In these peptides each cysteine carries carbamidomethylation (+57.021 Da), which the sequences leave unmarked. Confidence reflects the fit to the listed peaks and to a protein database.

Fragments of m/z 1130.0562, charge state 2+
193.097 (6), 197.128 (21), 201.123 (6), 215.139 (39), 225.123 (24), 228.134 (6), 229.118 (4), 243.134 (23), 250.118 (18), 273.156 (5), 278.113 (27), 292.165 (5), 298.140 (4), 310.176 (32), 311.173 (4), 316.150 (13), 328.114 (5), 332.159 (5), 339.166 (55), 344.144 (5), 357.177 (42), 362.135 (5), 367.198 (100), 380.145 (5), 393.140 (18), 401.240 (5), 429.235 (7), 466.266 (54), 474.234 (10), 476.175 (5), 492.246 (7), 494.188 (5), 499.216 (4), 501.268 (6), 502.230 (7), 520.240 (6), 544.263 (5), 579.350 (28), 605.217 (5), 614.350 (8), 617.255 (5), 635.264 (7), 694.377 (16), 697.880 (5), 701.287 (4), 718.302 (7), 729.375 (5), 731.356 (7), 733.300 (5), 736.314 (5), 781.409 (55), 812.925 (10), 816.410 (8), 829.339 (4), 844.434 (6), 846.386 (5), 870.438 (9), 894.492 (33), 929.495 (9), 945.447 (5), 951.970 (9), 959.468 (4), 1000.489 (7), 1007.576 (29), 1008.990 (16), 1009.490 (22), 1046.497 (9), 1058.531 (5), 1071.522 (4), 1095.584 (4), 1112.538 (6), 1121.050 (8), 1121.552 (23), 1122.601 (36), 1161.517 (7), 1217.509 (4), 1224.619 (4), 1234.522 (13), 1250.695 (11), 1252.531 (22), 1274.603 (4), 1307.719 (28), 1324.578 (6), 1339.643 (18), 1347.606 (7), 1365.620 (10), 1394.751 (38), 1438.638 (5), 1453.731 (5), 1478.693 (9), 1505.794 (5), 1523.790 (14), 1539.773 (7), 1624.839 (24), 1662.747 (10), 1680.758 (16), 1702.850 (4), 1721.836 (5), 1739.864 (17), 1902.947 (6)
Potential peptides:
1. EINYDTESGKDIISDIVGYK (prob. 0.99)
Chemical formula: C99H155N23O37
Calculated mass: 2258.0954 Da
Intensity explained: 79%
Cleavages seen: 17 of 19
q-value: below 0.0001
Protein: Hypothetical lipoprotein (Fjoh_1896, A5FIN7)
Residues: 79-98
Neutral mass: 2258.098 Da
Order taken from the database: E1-I2, Y19-K20
Ions assigned:
ion	m/z
int IS	201.123
a2	215.139
b2-18	225.123
int IN	228.134
int DI	229.118
b2	243.134
int NY-28	250.118
int SGK	273.156
int NY	278.113
y2-18	292.165
int ISD-18	298.140
y2	310.176
int ISD	316.150
b3-18	339.166
b3	357.177
int YDT-18	362.135
y3	367.198
int YDT	380.145
int NYD	393.140
int DIIS	429.235
y4	466.266
a4	492.246
int NYDT	494.188
b4-18	502.230
b4	520.240
y5	579.350
b5-18	617.255
b5	635.264
y6	694.377
y13^2	697.880
b6-18	718.302
b6	736.314
y7	781.409
y15^2	812.925
y16^2	870.438
y8	894.492
y17^2	951.970
y9	1007.576
y18^2	1008.990
y18^2 iso1	1009.490
precursor-18^2	1121.050
y10	1122.601
b11-18	1234.522
y11	1250.695
b11	1252.531
y12	1307.719
b12-18	1347.606
b12	1365.620
y13	1394.751
b13	1478.693
y14-18	1505.794
y14	1523.790
y15	1624.839
b15-18	1662.747
b15	1680.758
y16	1739.864
y17	1902.947

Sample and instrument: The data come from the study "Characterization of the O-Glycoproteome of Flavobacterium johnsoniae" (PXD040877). Sample from Flavobacterium johnsoniae UW101. The enzyme used for digestion was trypsin. What were the spectra measured on? Orbitrap Fusion Lumos.